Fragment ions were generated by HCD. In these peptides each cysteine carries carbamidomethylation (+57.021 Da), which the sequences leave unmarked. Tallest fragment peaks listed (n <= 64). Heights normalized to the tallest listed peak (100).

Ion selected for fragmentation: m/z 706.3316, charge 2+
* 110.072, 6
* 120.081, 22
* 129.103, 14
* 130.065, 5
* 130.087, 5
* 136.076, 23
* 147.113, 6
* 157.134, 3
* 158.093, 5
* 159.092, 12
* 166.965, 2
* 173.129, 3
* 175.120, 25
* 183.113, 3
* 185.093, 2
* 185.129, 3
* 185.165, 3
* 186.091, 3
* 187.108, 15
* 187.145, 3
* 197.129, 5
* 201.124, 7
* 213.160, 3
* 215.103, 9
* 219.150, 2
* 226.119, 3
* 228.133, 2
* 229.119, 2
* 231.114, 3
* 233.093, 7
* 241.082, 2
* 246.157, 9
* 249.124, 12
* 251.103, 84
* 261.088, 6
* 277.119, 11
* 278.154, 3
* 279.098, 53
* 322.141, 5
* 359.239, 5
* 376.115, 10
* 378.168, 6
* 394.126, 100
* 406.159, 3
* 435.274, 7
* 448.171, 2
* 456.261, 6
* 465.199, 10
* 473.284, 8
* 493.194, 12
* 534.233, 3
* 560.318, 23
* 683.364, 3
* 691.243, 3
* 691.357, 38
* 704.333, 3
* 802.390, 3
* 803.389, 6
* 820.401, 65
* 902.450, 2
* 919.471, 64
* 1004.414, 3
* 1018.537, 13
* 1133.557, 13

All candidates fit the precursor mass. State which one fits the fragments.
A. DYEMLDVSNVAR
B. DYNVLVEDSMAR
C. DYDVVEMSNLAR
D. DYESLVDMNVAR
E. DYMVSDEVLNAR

DYDVVEMSNLAR, choice C.

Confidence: 0.99
Fragment ions:
| m/z | ion |
|---|---|
| 136.076 | immonium Y |
| 157.134 | internal-LA-CO |
| 158.093 | y1-NH3 |
| 175.120 | y1 |
| 185.129 | internal-LA |
| 187.108 | internal-DV-CO |
| 201.124 | internal-VE-CO |
| 215.103 | internal-DV |
| 228.133 | internal-NL |
| 229.119 | internal-VE |
| 246.157 | y2 |
| 251.103 | a2 |
| 261.088 | b2-H2O |
| 279.098 | b2 |
| 359.239 | y3 |
| 376.115 | b3-H2O |
| 378.168 | internal-YDV |
| 394.126 | b3 |
| 456.261 | y4-NH3 |
| 465.199 | a4 |
| 473.284 | y4 |
| 493.194 | b4 |
| 560.318 | y5 |
| 691.357 | y6 |
| 802.390 | y7-H2O |
| 820.401 | y7 |
| 902.450 | y8-NH3 |
| 919.471 | y8 |
| 1018.537 | y9 |
| 1133.557 | y10 |